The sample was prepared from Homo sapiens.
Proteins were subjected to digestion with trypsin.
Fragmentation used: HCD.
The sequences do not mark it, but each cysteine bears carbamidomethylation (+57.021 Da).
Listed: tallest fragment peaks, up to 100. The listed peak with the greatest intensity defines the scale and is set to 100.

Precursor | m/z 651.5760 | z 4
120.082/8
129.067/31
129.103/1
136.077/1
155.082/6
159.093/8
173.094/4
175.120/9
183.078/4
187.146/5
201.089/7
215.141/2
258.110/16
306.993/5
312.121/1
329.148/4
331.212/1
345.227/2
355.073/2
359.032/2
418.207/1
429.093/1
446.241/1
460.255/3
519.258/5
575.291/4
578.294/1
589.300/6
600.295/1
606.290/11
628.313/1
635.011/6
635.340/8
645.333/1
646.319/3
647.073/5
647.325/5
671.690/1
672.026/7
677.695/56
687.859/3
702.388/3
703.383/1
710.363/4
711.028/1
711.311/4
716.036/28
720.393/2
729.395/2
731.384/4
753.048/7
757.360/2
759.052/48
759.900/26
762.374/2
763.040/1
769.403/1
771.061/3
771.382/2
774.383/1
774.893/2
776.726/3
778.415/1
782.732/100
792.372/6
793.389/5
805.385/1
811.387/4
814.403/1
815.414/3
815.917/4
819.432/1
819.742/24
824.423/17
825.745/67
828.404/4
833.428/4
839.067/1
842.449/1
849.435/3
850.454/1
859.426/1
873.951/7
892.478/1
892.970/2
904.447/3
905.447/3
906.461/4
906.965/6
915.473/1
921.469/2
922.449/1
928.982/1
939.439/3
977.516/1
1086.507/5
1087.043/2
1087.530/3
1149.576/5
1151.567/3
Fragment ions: 120.082 = imm. F, 129.067 = b2, 159.093 = imm. W, 173.094 = internal AE-CO, 175.120 = y1, 183.078 = internal AE-H2O, 201.089 = internal AE, 258.110 = b3, 329.148 = b4, 418.207 = y3, 519.258 = y4, 575.291 = y9²⁺, 606.290 = y5, 635.011 = y16³⁺, 635.340 = y16³⁺+i, 647.073 = parent-H2O⁴⁺, 647.325 = parent-NH3⁴⁺, 677.695 = y17³⁺, 716.036 = y18³⁺, 731.384 = y12²⁺, 759.052 = y19³⁺, 759.900 = y13²⁺, 782.732 = y20³⁺, 792.372 = y6, 815.414 = y14-H2O²⁺, 815.917 = y14-NH3²⁺, 824.423 = y14²⁺, 825.745 = y21³⁺, 873.951 = y15²⁺, 906.461 = b17²⁺, 906.965 = b17²⁺+i, 939.439 = y7, 1149.576 = y9
Possible peptides: {"GAEAEDQRVEGGVRPLFWSTNER": "99%"}
PTMs: none
Molecular formula: C111H171N35O38
Calculated mass: 2602.2524 Da
Error: +8.6 ppm
Intensity explained: 74%
From protein: Zinc finger protein 589 (ZNF589, Q86UQ0)
Position in protein: 139-161
Species: Homo sapiens
Order not fixed by the main ion series: G1-A2, G12-R14, P15-L16, N21-E22